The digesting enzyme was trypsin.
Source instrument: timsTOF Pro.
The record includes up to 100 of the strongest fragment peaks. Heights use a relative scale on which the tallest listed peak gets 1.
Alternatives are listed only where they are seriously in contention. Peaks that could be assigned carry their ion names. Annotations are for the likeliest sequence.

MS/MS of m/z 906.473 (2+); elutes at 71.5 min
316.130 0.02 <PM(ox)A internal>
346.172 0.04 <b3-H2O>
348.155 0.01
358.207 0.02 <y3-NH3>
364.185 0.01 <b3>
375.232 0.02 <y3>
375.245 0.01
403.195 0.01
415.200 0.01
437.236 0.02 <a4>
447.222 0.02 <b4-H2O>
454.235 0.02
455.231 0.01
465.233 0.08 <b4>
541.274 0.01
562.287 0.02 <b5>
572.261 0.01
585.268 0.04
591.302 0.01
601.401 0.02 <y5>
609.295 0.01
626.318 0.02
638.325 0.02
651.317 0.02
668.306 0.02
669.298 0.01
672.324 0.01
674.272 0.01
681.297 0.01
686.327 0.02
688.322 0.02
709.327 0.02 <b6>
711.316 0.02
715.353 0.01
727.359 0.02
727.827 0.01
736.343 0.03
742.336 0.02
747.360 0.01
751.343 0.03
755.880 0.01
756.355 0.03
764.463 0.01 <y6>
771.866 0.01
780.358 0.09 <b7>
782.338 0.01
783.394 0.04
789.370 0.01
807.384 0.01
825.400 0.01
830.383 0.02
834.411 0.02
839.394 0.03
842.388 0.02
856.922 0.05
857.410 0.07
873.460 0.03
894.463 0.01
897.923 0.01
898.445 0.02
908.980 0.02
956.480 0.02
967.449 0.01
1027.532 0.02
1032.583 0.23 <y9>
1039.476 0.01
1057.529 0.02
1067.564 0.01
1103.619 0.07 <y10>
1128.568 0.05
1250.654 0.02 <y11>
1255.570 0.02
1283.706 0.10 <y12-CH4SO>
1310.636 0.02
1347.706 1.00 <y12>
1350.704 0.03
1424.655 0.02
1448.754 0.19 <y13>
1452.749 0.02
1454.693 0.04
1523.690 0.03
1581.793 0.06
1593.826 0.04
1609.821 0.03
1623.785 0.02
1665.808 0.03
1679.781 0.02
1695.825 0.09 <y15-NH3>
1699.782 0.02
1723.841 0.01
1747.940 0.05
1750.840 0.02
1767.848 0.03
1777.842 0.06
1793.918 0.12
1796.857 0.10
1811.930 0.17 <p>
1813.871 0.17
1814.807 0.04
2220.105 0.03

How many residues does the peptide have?
16 amino acid residues.

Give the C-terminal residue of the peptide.
It is arginine (R).

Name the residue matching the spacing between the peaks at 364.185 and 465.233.
Gap 101.048: threonine (T), residue mass 101.048.

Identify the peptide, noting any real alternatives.
1) VTYTPM(ox)APGNYLISIR (99%)

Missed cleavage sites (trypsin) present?
The peptide contains none.